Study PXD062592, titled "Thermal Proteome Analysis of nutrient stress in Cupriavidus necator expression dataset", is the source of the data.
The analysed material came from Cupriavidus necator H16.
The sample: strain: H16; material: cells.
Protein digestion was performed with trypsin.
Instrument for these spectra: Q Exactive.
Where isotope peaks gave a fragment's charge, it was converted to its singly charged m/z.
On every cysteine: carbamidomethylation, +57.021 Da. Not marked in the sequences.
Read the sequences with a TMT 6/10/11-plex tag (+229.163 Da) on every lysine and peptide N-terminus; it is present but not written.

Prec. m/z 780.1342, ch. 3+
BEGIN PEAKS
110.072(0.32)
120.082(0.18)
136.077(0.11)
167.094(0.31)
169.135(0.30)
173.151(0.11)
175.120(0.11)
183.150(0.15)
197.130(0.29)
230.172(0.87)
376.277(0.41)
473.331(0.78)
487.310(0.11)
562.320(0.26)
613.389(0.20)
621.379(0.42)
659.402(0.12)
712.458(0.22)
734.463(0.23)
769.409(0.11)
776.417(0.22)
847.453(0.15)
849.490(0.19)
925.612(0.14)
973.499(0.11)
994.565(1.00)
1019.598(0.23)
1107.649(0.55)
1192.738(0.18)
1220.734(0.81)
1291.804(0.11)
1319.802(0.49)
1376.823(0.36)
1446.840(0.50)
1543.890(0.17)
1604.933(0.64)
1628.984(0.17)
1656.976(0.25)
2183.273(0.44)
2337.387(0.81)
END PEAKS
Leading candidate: EYKDLLVGLDIGTSK
Est. probability: 0.99
Close rivals: none
Chemical formula: C98[13C]12H183N20[15N]3O31 | Bonds covered: 9 of 14 | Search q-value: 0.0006 | Protein match: Cell division protein FtsA (ftsA, Q0K6M8) | Residues: 4-18
Explained peaks:
376.277,y1
621.379,y4
734.463,y5
849.490,y6
1019.598,y8
994.565,b4
1107.649,b5
1220.734,b6
1319.802,b7
1376.823,b8
1604.933,b10
1192.738,a6
1291.804,a7
136.077,imm Y
230.172,cleaved tag